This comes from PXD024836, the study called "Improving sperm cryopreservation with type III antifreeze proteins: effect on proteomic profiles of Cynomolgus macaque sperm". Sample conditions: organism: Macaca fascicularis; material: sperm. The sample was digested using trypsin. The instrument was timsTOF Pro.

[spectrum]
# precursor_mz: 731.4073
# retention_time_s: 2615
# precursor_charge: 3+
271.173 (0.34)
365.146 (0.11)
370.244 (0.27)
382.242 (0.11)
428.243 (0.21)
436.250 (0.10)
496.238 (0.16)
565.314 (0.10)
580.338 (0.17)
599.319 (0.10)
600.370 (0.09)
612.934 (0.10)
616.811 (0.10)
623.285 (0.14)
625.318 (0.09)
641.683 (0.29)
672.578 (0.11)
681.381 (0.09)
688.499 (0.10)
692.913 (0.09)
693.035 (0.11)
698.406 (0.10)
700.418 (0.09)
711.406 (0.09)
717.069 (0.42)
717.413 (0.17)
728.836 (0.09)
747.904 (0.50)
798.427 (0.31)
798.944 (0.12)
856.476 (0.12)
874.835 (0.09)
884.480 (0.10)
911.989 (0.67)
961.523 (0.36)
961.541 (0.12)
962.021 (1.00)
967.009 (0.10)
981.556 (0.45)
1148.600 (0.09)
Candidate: VK[+43.0058]VGGLTPSLSEPHSTLVTVK
Assignment confidence: 35%
Measured neutral mass: 2191.200 Da
Marked peaks: 981.556 -> y9, 599.319 -> y11^2, 747.904 -> y14^2, 798.427 -> y15^2, 911.989 -> y18^2, 961.523 -> y19^2, 271.173 -> b2, 370.244 -> b3, 698.406 -> b7, 580.338 -> b6-NH3, 681.381 -> b7-NH3